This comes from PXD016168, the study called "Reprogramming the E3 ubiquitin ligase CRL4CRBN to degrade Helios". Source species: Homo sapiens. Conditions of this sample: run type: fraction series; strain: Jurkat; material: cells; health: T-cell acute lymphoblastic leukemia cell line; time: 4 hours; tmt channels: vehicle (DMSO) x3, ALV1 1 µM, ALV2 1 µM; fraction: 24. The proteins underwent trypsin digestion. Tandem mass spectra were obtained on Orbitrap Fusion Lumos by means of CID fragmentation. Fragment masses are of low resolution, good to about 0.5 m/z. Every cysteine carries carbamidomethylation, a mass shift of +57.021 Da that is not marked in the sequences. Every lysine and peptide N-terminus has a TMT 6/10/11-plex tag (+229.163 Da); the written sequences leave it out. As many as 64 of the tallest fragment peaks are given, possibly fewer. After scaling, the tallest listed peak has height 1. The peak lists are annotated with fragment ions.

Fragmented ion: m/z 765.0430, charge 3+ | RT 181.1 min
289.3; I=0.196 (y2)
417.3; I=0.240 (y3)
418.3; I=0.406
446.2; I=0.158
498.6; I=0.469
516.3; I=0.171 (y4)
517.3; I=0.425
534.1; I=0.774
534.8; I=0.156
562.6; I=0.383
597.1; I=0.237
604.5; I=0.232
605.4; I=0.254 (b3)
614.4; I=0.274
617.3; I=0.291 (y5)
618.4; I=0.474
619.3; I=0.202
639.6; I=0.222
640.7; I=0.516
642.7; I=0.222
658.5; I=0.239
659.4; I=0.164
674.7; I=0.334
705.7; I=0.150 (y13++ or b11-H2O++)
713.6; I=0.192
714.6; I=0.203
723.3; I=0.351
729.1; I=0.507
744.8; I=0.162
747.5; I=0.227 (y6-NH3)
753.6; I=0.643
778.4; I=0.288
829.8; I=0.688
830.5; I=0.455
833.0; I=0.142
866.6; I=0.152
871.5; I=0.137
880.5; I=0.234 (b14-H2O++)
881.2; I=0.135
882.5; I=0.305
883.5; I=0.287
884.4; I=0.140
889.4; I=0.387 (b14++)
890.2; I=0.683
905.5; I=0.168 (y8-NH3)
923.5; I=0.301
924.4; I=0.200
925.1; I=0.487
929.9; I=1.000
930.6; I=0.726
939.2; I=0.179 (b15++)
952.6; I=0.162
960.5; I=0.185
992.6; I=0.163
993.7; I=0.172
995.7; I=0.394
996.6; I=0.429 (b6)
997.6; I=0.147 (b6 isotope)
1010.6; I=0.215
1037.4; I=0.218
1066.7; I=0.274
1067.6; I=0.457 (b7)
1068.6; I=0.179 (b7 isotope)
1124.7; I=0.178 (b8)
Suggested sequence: N[Deamidated]FLYDIAGCSGTFTVQNR, 65% or NFLYDIAGCSGTFTVQ[Deamidated]NR, 15% or NFLYDIAGCSGTFTVQN[Deamidated]R, 10%
Protein: GMP synthase [glutamine-hydrolyzing] (GMPS, P49915)
Location: 205-222
Organism: Homo sapiens
Neutral mass: 2292.107 Da